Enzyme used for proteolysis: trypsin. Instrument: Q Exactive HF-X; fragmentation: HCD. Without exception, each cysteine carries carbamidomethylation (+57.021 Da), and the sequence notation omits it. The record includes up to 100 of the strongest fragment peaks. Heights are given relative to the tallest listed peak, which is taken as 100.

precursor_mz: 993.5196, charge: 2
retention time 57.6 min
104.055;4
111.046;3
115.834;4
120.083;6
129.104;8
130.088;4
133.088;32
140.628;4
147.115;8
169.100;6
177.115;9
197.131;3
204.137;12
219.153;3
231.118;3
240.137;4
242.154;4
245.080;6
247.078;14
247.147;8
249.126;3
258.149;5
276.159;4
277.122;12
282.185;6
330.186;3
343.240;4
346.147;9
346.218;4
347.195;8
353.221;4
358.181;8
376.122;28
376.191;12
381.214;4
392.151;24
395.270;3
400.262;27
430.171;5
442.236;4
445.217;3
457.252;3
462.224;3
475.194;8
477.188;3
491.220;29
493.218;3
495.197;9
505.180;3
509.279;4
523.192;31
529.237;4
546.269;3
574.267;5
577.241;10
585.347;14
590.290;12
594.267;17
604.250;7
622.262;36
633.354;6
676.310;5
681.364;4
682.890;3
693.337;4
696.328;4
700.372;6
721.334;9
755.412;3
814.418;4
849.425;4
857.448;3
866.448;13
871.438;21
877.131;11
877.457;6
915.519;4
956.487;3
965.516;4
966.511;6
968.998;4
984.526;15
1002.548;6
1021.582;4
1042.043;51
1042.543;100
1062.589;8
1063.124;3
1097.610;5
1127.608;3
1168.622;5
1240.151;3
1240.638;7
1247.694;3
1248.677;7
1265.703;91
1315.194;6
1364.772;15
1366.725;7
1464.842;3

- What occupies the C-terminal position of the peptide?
  K = lysine.

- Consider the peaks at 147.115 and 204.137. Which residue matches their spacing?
  The residue matching the gap of 57.022 is glycine (G), residue mass 57.021.

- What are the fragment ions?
  147.12: y1+ +K, 204.14: y2+ +G, 400.26: y4+ +PV, 585.35: y6+ +GQ, 700.37: y7+ +D, 814.42: y8+ +N, 871.44: y9+ +G, 984.53: y10+ +I, 1097.61: y11+ +I, 1265.70: y13+ +PA, 633.35: y13++, 1364.77: y14+ +V, 682.89: y14++, 247.08: b2+ +MD, 376.12: b3+ +E, 523.19: b4+ +F, 622.26: b5+ +V, 721.33: b6+ +V, 129.10: y1-H2O+, 130.09: y1-NH3+, 966.51: y10-H2O+, 1247.69: y13-H2O+, 1248.68: y13-NH3+, 505.18: b4-H2O+, 604.25: b5-H2O+, 495.20: a4+, 594.27: a5+, 693.34: a6+, 282.19: PAI internal, 346.22: FVV internal, 358.18: EFV-H2O internal, 376.19: EFV internal, 392.15: DEF internal, 395.27: PAII internal, 491.22: DEFV internal, 104.06: imm M, 120.08: imm F

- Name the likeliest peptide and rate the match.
  - MDEFVVPAIIGNDGQPVGK [99%]

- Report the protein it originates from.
  2,3-bisphosphoglycerate-independent phosphoglycerate mutase (gpmI, A0A2R7ZYQ7, Carnobacterium divergens), residues 229 to 247.

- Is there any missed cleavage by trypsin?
  The peptide contains none.